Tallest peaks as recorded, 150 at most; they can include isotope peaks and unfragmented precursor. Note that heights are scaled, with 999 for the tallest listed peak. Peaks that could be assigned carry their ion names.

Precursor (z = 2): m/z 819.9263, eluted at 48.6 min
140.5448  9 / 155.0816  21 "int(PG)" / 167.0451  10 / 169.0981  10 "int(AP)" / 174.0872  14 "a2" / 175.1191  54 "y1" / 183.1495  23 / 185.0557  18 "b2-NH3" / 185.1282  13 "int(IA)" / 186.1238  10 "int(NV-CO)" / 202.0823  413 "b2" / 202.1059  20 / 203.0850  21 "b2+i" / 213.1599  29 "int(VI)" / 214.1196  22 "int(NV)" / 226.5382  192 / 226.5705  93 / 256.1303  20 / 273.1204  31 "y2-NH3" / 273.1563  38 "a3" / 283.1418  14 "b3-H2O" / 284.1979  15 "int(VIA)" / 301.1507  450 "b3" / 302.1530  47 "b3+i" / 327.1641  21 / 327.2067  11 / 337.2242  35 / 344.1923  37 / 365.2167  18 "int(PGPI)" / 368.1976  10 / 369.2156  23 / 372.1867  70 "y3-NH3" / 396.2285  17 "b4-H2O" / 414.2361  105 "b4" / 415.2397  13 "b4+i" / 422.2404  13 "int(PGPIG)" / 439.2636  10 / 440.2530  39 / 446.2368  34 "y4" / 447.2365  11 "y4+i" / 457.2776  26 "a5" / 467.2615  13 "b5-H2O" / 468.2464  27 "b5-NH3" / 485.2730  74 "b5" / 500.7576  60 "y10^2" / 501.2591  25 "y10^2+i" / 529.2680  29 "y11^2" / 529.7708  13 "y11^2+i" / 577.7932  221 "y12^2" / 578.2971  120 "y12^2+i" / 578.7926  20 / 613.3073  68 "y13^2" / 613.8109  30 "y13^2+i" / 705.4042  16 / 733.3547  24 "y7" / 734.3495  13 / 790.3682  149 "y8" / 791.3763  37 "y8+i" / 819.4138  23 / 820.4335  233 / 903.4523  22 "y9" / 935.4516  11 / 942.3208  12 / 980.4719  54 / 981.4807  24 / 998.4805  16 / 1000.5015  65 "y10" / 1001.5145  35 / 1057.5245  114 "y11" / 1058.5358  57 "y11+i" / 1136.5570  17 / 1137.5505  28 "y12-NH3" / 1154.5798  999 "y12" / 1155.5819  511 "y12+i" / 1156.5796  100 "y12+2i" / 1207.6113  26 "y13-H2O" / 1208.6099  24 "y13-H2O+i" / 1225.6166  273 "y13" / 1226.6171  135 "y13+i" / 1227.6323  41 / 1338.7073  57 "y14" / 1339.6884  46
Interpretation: SNVIAPGPIGGTEGVDR (firm)
Modified residues: none | Explained intensity: 81% | Backbone bonds with an ion: 11 of 16 | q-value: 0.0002

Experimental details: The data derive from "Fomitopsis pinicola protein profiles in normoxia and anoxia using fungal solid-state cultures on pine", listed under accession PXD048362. Sample: Fomitopsis pinicola. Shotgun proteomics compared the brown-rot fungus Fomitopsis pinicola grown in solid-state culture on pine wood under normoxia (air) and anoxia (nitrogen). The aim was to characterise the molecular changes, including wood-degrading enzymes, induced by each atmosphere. Proteolytic enzyme: trypsin. Instrument of acquisition: Orbitrap Exploris 480.